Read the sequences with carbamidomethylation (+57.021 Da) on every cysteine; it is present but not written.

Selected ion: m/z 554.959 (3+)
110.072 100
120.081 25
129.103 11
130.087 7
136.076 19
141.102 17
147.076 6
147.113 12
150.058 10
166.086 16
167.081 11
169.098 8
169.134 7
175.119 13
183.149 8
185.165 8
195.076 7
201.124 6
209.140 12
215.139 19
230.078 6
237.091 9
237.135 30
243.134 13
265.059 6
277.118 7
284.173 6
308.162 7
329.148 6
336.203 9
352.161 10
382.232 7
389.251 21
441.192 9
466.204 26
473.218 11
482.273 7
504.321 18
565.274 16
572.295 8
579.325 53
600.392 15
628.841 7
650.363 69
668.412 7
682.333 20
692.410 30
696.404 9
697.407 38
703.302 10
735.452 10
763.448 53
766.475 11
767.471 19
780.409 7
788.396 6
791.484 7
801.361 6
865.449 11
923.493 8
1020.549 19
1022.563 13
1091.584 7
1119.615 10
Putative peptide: APIRPDLVNDVHVSM - near certain, 99%
Modifications: none
Explained intensity: 48%
Measured neutral mass: 1661.855 Da
Specificity: one end was not made by the enzyme
Marked peaks:
150.06: y1
237.09: y2
473.22: y4
572.30: y5
801.36: y7
169.10: b2
650.36: b6
763.45: b7
382.23: b7++
1091.58: b10
682.33: y12-H2O++
141.10: a2
735.45: a7
329.15: internal VND
336.20: internal VHV
352.16: internal DVH
466.20: internal NDVH
482.27: internal IRPD
579.33: internal PIRPD
692.41: internal PIRPDL
110.07: immonium H

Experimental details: The study's record names Spodoptera frugiperda and Trichoplusia ni. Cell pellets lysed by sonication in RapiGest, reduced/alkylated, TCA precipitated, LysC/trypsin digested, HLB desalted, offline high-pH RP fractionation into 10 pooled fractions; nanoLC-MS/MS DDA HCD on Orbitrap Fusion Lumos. Sample conditions: strain: Sf21; material: cells; extract: tryptic peptides, high pH reversed-phase prefractionated; method: MaxQuant Andromeda peak list, HCD FTMS. Proteins were subjected to digestion with trypsin. Note that fragments of known charge are reported as if singly charged.